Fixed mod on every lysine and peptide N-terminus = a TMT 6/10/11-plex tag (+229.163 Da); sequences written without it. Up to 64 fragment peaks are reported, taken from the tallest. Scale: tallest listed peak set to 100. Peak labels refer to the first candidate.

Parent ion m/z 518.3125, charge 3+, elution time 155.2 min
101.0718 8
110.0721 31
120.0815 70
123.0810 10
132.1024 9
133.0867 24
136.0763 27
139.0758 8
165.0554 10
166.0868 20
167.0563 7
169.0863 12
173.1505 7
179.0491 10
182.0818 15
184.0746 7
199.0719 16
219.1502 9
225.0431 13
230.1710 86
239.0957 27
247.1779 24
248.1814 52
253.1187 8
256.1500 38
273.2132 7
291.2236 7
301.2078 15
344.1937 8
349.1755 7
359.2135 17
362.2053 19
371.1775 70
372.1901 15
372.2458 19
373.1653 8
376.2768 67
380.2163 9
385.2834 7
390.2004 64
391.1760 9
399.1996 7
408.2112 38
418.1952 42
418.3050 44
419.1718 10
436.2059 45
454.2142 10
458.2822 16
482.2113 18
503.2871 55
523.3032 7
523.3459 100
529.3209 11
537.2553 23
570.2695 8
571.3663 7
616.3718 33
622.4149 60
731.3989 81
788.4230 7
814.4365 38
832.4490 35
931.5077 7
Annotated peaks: {"120.0815": "Imm-F", "230.1710": "cleaved tag", "273.2132": "a1+", "301.2078": "b1+", "372.2458": "b2+", "376.2768": "y1+", "503.2871": "b3+", "523.3459": "y2+", "616.3718": "b4+", "622.4149": "y3+", "731.3989": "b5+", "814.4365": "b6-H2O+", "832.4490": "b6+", "931.5077": "b7+"}
Peptide candidates:
1. AAMLDTVVFK | 99%
Modifications: only the fixed ones
Mass error: +3.6 ppm
From protein: 26S proteasome non-ATPase regulatory subunit 14 (PSMD14, O00487)
Location: 301-310
Species: Homo sapiens
Observed mass: 1551.916 Da
Termini: one end was not made by the enzyme
Order not fixed by the main ion series: none

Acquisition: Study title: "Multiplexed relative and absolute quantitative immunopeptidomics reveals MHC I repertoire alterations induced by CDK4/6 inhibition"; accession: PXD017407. Material from Homo sapiens was analysed. Sample conditions: strain: SK-MEL-28; material: cultured cells; extract: MHC class I immunoprecipitated peptides. The proteins had been digested by trypsin. The spectra come from Q Exactive HF, and fragmentation was by HCD.